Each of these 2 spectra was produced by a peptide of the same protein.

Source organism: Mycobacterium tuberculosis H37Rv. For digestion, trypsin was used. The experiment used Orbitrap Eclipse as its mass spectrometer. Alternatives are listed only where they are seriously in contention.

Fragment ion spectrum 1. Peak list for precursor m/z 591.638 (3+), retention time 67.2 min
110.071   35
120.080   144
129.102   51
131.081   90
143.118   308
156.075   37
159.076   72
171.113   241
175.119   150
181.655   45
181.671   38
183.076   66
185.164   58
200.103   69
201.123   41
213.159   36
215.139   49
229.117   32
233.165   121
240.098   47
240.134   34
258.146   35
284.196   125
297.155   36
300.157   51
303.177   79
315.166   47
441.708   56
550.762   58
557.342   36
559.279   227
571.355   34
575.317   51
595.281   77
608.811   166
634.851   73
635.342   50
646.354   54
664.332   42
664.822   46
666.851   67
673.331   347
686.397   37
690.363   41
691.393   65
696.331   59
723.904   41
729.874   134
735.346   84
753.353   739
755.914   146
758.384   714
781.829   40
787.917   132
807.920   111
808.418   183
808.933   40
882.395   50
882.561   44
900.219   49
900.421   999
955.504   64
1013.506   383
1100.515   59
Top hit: SAVGIEVPNTDREMVR
Reliability: almost certain
Labelled peaks: a2 (131.081) | b2 (159.076) | y1 (175.119) | b3-18 (240.134) | b3 (258.146) | b4-18 (297.155) | GIE internal (300.157) | b4 (315.166) | y9-17^2 (550.762) | y9^2 (559.279) | y10^2 (608.811) | y11-18^2 (664.332) | y11-17^2 (664.822) | y11^2 (673.331) | y5 (690.363) | y12^2 (729.874) | y13^2 (758.384) | y14^2 (807.920) | y14^2 iso1 (808.418) | y9-17 (1100.515)
Looks chimeric with: AVIFGTYEQR, 2+, precursor 592.31. Ions: b2 (171.113) | b3 (284.196) | y2 (303.177) | y4 (595.281) | y5 (696.331) | y6 (753.353) | y7 (900.421) | y8 (1013.506)

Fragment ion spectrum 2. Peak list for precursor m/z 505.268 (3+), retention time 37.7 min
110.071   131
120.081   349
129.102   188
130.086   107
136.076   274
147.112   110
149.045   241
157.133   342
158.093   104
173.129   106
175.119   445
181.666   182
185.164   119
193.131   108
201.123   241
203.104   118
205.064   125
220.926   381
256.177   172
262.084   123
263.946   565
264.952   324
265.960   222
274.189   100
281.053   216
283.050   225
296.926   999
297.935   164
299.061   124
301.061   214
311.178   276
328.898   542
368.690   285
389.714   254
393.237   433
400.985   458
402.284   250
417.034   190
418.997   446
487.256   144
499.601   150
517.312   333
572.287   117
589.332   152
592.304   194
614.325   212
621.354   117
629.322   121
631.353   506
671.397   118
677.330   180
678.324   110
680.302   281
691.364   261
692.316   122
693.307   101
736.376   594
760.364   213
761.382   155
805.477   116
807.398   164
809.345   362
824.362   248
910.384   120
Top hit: VRHIDDFNDKVR
Reliability: almost certain
Labelled peaks: imm H (110.071) | b2-17^2 (120.081) | y1-17 (158.093) | y1 (175.119) | y3-17^2 (193.131) | b2 (256.177) | y2 (274.189) | b5^2 (311.178) | b6^2 (368.690) | y6^2 (389.714) | b3 (393.237) | y3 (402.284) | y4 (517.312) | y5-17 (614.325) | b5 (621.354) | y5 (631.353) | b6 (736.376)

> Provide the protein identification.
DNA translocase FtsK (ftsK, P9WNA3).

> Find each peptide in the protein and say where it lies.
SAVGIEVPNTDREMVR (434-449), VRHIDDFNDKVR (574-585).

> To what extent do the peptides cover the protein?
28 of its 831 residues (3%).